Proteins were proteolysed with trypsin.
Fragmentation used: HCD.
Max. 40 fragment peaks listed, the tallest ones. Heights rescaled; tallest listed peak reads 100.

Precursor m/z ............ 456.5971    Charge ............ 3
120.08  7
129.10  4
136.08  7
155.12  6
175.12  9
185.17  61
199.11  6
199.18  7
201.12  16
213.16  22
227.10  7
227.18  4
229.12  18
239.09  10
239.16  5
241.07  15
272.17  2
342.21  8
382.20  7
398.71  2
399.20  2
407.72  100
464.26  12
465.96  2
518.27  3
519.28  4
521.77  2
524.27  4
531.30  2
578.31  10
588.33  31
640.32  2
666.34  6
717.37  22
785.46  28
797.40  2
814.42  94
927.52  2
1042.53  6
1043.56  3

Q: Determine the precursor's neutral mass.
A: The expression (m/z − 1.00728) × 3 evaluates to 1366.769 Da.

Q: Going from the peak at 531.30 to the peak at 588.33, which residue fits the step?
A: The distance between the peaks is 57.03, which fits the residue mass of glycine (G), 57.02.

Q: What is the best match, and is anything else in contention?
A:
1. VIIDIPEGGNGKR	0.99

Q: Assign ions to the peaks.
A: y1 = 175.12, a2 = 185.17, internal PE-CO = 199.11, internal II-CO = 199.18, internal ID-CO = 201.12, b2 = 213.16, internal PE = 227.10, internal II = 227.18, internal ID = 229.12, internal IID = 342.21, y8-H2O^2+ = 398.71, y8-NH3^2+ = 399.20, y8^2+ = 407.72, y9^2+ = 464.26, y10^2+ = 521.77, y5 = 531.30, y11^2+ = 578.31, y6 = 588.33, y7 = 717.37, y8-NH3 = 797.40, y8 = 814.42, y10 = 1042.53

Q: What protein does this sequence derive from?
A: SH3 domain-containing protein 19 (SH3D19, Q5HYK7), residues 551 to 563.

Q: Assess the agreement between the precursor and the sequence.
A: Since the calculated m/z is 456.5929, the error works out to +9.2 ppm.

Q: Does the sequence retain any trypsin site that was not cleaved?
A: 1 missed, following K12.